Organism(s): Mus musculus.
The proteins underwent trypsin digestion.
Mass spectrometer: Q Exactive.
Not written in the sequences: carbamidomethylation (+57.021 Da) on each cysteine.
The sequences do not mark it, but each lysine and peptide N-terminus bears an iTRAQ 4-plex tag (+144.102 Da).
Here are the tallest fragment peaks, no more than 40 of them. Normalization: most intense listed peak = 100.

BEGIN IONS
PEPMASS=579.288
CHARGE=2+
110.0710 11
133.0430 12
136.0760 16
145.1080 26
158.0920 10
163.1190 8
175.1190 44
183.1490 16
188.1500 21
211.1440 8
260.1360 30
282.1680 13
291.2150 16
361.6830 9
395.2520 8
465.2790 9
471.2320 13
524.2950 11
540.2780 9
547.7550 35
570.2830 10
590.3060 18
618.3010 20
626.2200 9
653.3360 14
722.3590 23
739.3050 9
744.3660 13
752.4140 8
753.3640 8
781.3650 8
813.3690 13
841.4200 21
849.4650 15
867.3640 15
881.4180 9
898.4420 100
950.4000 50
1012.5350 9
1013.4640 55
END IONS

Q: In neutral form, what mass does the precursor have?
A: 1156.561 Da. Working: subtract the proton mass 1.00728 from the m/z, then multiply by 2.

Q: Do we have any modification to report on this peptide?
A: None to report.

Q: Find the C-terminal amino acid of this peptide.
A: That is arginine (R).

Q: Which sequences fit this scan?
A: DGPGFYTTR, 99%

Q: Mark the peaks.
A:
y1 175.12
y4 540.28
y6 744.37
y7 841.42
y8 898.44
b1 260.14
b4 471.23
b5 618.30
b6 781.37
y1-NH3 158.09
y8-NH3 881.42
a5 590.31
a6 753.36
parent-H2O^2 570.28
immonium Y 136.08
intact tag 145.11

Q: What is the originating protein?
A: Trifunctional enzyme subunit alpha, mitochondrial (Hadha, Q8BMS1), residues 541 to 549.

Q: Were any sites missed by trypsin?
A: No site was missed.